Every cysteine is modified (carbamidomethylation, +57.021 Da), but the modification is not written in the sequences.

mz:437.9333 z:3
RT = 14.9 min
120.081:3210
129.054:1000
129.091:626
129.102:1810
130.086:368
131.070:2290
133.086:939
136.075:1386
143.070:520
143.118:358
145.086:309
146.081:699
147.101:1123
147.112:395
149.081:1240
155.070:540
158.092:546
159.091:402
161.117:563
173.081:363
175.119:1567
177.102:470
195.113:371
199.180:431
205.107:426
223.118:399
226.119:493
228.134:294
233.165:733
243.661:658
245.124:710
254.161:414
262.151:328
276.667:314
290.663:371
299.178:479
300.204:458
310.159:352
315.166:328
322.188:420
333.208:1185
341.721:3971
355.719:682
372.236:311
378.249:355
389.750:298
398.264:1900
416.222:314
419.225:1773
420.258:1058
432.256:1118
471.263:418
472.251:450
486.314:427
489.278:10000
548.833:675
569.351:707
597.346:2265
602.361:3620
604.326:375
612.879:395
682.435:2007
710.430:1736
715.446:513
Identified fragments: y1-NH3 (158.09), y1 (175.12), int(PQ) (226.12), int(LGG) (228.13), y2-NH3 (245.12), int(RP) (254.16), y2 (262.15), b5-NH3++ (290.66), b5++ (299.18), int(GGLS) (315.17), b6++ (355.72), b3 (372.24), y4 (432.26), y5-H2O (471.26), y5-NH3 (472.25), y5 (489.28), y10++ (548.83), a5 (569.35), b5 (597.35), y6 (602.36), y11++ (612.88), a6 (682.44), b6 (710.43), y7 (715.45)
Best hit: SKRPQILGGLSR (prob. 99%)
Calculated mass: 1310.7783 Da
Precursor error: -0.1 ppm
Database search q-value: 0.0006
Observed mass: 1310.778 Da

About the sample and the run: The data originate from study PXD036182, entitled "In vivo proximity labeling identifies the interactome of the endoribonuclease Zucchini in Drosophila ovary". Organism of origin: Drosophila melanogaster. Sample details: material: ovary; extract: streptavidin-enriched biotinylated peptides. Digestion of the proteins employed trypsin. Peptides were fragmented with HCD and the spectra were recorded on Orbitrap Eclipse.